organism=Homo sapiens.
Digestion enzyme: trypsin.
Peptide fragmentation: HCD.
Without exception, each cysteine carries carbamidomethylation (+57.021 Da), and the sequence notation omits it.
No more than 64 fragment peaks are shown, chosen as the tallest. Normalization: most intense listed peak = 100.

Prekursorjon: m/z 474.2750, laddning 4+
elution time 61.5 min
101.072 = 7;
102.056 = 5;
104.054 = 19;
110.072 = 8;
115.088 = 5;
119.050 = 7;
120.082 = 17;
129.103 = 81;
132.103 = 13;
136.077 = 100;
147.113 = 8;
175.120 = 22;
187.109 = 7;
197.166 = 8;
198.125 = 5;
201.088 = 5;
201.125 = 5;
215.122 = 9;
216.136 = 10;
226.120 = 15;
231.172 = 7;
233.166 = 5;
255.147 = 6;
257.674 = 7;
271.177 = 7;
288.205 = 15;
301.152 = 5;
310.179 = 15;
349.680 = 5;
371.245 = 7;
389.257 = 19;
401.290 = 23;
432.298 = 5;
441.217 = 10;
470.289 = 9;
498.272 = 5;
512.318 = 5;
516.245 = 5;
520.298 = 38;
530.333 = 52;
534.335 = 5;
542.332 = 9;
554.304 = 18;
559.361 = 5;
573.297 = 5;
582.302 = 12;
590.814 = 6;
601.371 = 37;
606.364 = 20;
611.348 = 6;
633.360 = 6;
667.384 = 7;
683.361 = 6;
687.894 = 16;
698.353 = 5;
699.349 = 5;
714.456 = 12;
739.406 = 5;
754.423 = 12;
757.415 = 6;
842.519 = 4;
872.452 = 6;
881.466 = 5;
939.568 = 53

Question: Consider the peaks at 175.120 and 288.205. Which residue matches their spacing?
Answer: Delta = 113.085; match: leucine or isoleucine (L/I) (residue mass 113.084).

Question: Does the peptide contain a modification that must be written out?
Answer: No.

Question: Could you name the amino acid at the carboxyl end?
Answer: Arginine (R)

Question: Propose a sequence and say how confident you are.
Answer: KFLMYGSKPQIAEIIR
Probability correct: 0.99

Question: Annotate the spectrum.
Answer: 136.077 imm. Y, 939.568 y8, 530.333 y4, 520.298 b4, 601.371 y5, 401.290 y3, 175.120 y1, 606.364 y11^2, 389.257 b3, 104.054 imm. M, 120.082 imm. F, 687.894 y12^2, 288.205 y2, 226.120 int. PQ, 582.302 b10-NH3^2, 714.456 y6, 216.136 int. SK, 470.289 y8^2, 371.245 b3-H2O, 271.177 y2-NH3, 101.072 imm. Q, 683.361 b5, 590.814 b10^2, 102.056 imm. E, 198.125 int. PQ-CO, 201.088 int. AE, 534.335 y9^2, 512.318 y4-H2O, 842.519 y7

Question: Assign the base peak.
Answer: m/z 136.077 is due to imm. Y, that is, the immonium ion of tyrosine.

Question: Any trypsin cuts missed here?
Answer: The chain stayed uncut after K1, which makes 1.

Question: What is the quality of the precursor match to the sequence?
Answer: The deviation from the calculated m/z of 474.2709 is +8.6 ppm.